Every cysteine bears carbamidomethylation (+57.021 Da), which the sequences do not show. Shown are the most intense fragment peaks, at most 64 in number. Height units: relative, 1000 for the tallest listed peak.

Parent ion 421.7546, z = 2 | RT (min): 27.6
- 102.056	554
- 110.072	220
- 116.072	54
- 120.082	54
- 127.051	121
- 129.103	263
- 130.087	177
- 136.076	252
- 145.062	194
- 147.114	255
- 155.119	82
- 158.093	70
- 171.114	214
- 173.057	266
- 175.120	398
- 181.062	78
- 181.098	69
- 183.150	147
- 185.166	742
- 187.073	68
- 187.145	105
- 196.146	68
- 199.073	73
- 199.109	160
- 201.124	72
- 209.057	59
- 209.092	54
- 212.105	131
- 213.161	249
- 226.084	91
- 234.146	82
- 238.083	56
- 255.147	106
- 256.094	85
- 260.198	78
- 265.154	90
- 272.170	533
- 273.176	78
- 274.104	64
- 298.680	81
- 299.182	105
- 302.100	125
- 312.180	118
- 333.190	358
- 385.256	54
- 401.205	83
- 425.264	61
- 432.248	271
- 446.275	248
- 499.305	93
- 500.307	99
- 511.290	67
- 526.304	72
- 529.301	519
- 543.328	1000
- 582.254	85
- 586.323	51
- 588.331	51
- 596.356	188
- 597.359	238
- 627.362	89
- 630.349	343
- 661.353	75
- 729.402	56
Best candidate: LVTPPTSK
How sure: very high, 99%
Lower-ranked matches: -
Modified residues: none | Elemental formula: C38H67N9O12 | Calculated monoisotopic mass: 841.4909 Da | Precursor mass error: +4.4 ppm | Matched intensity: 28% | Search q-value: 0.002 | Protein match: Trans-hexaprenyltranstransferase (CAALFM_CR00570WA, A0A1D8PRR4) | Location: 39-46 | Protein's organism: Candida albicans | Observed mass: 841.495 Da
Explained peaks: y1-H2O+ at 129.103, y1-NH3+ at 130.087, y1+ at 147.114, a2+ at 185.166, b2+ at 213.161, y2+ at 234.146, y5++ at 265.154, y4+ at 432.248, y5-H2O+ at 511.290, y5+ at 529.301, y6+ at 630.349

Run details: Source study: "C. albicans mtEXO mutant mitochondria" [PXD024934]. Taxonomy: Candida albicans. Sample details: material: isolated mitochondria; extract: FASP trypsin digest. Protein cleavage by trypsin. MS2 spectra: HCD, acquired on LTQ Orbitrap Elite.